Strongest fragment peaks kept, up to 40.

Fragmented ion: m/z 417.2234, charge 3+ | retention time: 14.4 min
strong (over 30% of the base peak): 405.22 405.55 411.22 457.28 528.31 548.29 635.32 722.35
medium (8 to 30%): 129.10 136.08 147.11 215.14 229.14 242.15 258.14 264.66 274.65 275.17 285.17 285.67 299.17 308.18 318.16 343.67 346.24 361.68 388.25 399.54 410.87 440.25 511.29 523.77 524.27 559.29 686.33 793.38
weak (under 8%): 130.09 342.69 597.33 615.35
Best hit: KISQASSC(cam)LQK - 0.99
Formula: C51H92N16O18S
Monoisotopic mass: 1248.6496 Da
Precursor error: -1.0 ppm
Backbone bonds with an ion: 7 of 10
Precursor neutral mass: 1248.648 Da
Order taken from the database: K1-Q4
Interpreted peaks: 129.10 = y1-H2O, 130.09 = y1-NH3, 147.11 = y1, 229.14 = b4 2+, 242.15 = internal-LQ, 258.14 = y2-NH3, 264.66 = b5 2+, 274.65 = y4 2+, 275.17 = y2, 299.17 = b6-H2O 2+, 308.18 = b6 2+, 318.16 = y5 2+, 342.69 = b7-H2O 2+, 361.68 = y6 2+, 388.25 = y3, 411.22 = precursor-H2O 3+, 440.25 = b4-NH3, 457.28 = b4, 511.29 = b5-NH3, 528.31 = b5, 548.29 = y4, 597.33 = b6-H2O, 615.35 = b6, 635.32 = y5, 722.35 = y6, 793.38 = y7

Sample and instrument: Recorded for this sample: run type: standard. Fragmentation was done with HCD. Source: synthetic peptides.